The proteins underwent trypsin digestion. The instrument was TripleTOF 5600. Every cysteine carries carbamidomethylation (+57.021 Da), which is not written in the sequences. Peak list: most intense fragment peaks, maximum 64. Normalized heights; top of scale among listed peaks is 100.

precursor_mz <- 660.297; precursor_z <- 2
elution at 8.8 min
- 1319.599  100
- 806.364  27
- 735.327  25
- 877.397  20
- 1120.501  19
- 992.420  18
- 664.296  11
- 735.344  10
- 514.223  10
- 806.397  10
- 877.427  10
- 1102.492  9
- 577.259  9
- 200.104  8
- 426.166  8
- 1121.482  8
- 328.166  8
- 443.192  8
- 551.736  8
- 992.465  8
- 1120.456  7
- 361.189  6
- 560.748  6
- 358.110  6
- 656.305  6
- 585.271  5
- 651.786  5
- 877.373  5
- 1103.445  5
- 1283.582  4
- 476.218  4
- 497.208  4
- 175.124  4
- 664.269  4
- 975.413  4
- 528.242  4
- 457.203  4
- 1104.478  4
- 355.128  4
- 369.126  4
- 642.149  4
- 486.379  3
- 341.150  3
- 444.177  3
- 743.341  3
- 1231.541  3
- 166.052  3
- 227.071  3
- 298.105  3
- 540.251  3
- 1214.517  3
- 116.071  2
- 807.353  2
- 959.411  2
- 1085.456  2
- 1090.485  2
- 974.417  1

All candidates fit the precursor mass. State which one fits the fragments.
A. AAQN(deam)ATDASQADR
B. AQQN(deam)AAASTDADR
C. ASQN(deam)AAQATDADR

Option B.

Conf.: firm, 99%
Fragment assignments: 361.189 -> y3 +ADR; 476.218 -> y4 +D; 577.259 -> y5 +T; 664.296 -> y6 +S; 735.327 -> y7 +A; 806.364 -> y8 +A; 877.397 -> y9 +A; 992.420 -> y10 +N(deam); 1120.501 -> y11 +Q; 560.748 -> y11²⁺; 200.104 -> b2 +AQ; 328.166 -> b3 +Q; 443.192 -> b4 +N(deam); 514.223 -> b5 +A; 585.271 -> b6 +A; 656.305 -> b7 +A; 743.341 -> b8 +S; 959.411 -> b10 +TD; 974.417 -> y10-H2O; 975.413 -> y10-NH3; 1102.492 -> y11-H2O; 1103.445 -> y11-NH3; 551.736 -> y11-H2O²⁺; 1231.541 -> y12-NH3; 426.166 -> b4-NH3; 497.208 -> b5-NH3; 651.786 -> prec-NH3²⁺; 1319.599 -> prec